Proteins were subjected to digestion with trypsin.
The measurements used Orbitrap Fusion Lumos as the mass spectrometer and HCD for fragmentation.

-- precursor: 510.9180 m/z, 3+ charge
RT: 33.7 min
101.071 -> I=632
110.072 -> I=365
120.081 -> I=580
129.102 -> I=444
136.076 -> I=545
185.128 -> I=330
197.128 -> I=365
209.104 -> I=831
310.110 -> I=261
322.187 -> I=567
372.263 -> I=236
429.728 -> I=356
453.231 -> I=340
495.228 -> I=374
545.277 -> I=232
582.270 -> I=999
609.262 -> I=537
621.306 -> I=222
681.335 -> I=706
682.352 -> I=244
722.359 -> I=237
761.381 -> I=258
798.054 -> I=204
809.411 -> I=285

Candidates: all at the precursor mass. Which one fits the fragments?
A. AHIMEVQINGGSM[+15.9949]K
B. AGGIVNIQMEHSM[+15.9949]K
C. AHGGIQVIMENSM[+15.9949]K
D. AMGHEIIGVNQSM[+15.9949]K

It's A: AHIMEVQINGGSM[+15.9949]K.

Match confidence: 99%
Peak annotations: 495.228 = y(5); 609.262 = y(6); 722.359 = y(7); 209.104 = b(2); 322.187 = b(3); 453.231 = b(4); 582.270 = b(5); 681.335 = b(6); 809.411 = b(7); 129.102 = y(1)-H2O; 101.071 = imm. Q; 110.072 = imm. H